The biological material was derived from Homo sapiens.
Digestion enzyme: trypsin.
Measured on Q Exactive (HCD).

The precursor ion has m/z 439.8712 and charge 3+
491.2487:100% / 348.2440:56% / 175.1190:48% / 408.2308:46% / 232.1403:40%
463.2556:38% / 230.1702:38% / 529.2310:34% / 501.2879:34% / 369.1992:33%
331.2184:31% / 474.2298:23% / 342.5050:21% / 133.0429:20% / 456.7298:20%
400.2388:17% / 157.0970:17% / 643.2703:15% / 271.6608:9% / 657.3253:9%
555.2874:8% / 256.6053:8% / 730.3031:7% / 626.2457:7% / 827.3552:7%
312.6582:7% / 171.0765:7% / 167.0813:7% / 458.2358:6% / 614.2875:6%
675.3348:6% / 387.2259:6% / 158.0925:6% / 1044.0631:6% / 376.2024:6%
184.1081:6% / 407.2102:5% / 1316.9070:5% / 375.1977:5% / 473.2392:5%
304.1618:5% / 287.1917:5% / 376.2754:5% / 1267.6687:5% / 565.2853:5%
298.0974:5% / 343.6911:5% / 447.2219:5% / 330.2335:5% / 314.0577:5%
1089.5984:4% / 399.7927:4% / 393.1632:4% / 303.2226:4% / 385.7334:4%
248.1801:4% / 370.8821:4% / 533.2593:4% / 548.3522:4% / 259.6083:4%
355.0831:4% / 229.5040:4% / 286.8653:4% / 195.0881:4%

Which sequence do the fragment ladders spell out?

In neutral form, the 3+ precursor at m/z 439.8712 has a mass of 1316.592 Da.

y ions, from the C-terminus, starting at water plus a proton (19.018):
y1 175.1190: +156.1012 = R
y2 232.1403: +57.0213 = G
y3 369.1992: +137.0589 = H
y4 529.2310: +160.0318 = C(+57.02)
y5 643.2703: +114.0393 = N
y6 730.3031: +87.0328 = S
y7 827.3552: +97.0521 = P
From the last y ion to the intact peptide (MH+): 490.24 = a gap consistent with C(+57.02) + T, or M(+15.99) + N, after taking off the terminal +229.16

Reading from the N-terminal end, the b series starts at a proton (1.007):
b1 331.2184: +330.2111 = T with the terminal +229.16
b2 491.2487: +160.0303 = C(+57.02)
b4 675.3348: +184.0861 = a gap consistent with P + S

Peptide: (tmt)-TC(cam)PSNC(cam)HGR | calculated mass: 1316.592 Da.

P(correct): 99%
Ion assignments: imm. C(cam) = 133.04, y1-NH3 = 158.09, y1 = 175.12, internal-HG = 195.09, whole tag = 230.17, y2 = 232.14, y4-NH3 2+ = 256.61, internal-C(cam)H = 298.10, a1 = 303.22, b1 = 331.22, y3 = 369.20, a2 = 463.26, b2-H2O = 473.24, b2 = 491.25, y4 = 529.23, y5-NH3 = 626.25, y5 = 643.27, b4-H2O = 657.33, b4 = 675.33, y6 = 730.30, y7 = 827.36